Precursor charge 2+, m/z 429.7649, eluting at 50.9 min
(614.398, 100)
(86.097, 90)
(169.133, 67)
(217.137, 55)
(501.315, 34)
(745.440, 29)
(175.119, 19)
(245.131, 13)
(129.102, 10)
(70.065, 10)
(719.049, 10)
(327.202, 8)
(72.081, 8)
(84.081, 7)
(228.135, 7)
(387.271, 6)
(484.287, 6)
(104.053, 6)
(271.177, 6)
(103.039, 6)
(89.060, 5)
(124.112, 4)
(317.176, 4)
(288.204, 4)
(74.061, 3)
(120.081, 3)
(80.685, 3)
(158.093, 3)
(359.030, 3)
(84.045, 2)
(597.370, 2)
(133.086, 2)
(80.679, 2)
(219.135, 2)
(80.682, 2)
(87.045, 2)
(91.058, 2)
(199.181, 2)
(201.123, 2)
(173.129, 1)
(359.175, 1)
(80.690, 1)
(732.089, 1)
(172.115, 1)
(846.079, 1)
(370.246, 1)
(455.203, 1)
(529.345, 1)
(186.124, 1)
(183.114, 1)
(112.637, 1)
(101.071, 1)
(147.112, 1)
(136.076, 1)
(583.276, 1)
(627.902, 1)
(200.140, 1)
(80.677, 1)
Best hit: LMLNVLR
Chance of being right: 0.99
PTMs: none
Precursor error: -0.5 ppm
Explained intensity: 70%
Bonds covered: 6 of 6
Source protein: GRIP domain-containing protein (A0A3Q0KLK8)
Residues: 24-30
Taxon: Schistosoma mansoni
Order not fixed by the main ion series: none
Identified fragments: Imm-V 72.08, Imm-L/I 86.10, Imm-M 104.05, y1-NH3 158.09, y1 175.12, int. LN-CO 200.14, a2 217.14, int. LN 228.14, b2 245.13, y2-NH3 271.18, y2 288.20, int. LNV 327.20, int. MLN 359.18, y3-NH3 370.25, y3 387.27, y4-NH3 484.29, y4 501.32, y5-NH3 597.37, y5 614.40, y6 745.44

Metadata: Organism: Schistosoma mansoni. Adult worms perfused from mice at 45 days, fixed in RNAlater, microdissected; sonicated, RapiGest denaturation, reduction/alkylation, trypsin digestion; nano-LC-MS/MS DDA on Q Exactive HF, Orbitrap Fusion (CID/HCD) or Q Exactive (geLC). Experimental condition: material: esophageal fragment; time: adult, 45 days after mouse infection. enzyme=trypsin.